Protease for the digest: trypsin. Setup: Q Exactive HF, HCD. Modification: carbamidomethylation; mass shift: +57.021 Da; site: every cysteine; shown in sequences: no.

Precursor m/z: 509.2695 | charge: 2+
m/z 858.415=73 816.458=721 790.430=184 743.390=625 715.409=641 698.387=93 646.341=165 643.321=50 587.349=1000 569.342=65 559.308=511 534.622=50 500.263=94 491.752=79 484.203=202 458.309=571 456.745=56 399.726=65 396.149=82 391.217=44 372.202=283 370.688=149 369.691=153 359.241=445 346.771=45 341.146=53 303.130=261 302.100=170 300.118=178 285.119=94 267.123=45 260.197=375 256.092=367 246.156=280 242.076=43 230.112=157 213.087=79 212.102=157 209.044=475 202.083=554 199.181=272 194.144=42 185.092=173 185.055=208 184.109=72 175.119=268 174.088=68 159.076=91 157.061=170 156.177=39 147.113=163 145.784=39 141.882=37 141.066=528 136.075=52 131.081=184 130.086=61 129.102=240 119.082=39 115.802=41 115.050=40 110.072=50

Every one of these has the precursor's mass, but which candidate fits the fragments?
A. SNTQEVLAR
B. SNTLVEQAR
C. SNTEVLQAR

Result: A, SNTQEVLAR.

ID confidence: 99%
Fragment annotation:
174.088: a(2)
175.119: y(1)
185.055: b(2)-17
202.083: b(2)
212.102: int. TQ-18
230.112: int. TQ
246.156: y(2)
285.119: b(3)-18
303.130: b(3)
359.241: y(3)
399.726: y(7)-18^2
456.745: y(8)-18^2
458.309: y(4)
500.263: prec-18^2
569.342: y(5)-18
587.349: y(5)
698.387: y(6)-17
715.409: y(6)
816.458: y(7)
Another precursor seems to contribute: GTDPSPSDIK (2+, m/z 508.75): y(1) 147.113, b(2) 159.076, y(2) 260.197, y(5) 559.308, y(6) 646.341, y(7) 743.390, y(8) 858.415